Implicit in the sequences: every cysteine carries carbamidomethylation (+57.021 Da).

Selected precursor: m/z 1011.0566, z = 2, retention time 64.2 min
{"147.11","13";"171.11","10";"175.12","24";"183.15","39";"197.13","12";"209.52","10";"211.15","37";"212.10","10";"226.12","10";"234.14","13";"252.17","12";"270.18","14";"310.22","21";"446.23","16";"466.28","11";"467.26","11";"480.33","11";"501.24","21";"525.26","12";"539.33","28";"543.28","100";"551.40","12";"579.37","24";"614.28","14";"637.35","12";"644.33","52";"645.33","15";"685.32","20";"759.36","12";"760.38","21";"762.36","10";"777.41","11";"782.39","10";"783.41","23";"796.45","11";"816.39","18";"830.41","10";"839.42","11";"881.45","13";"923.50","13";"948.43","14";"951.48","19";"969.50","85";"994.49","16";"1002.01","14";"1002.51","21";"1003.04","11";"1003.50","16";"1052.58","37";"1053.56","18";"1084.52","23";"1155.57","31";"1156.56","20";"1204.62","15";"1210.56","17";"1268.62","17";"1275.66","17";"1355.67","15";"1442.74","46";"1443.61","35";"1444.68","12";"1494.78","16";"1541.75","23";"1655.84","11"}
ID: K[Formyl]IPIVSSLADPLDTPPDSK
Confidence in the match: 90%
Error: +12.8 ppm | Intensity explained: 35%
Labelled peaks:
- 147.11: y1
- 234.14: y2
- 252.17: b2-H2O
- 270.18: b2
- 446.23: y4
- 525.26: y5-H2O
- 543.28: y5
- 644.33: y6
- 759.36: y7
- 951.48: y9-H2O
- 969.50: y9
- 1084.52: y10
- 1155.57: y11
- 1268.62: y12
- 1355.67: y13
- 1541.75: y15

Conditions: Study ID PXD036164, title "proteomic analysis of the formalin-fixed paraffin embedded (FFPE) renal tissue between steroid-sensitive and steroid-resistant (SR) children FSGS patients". Sample source (organism): Homo sapiens. Sample details: material: kidney biopsy, formalin-fixed paraffin-embedded; clinical group: focal segmental glomerulosclerosis (children). The peptides come from proteins digested with trypsin. For these measurements the instrument was Q Exactive HF and fragmentation was done by HCD.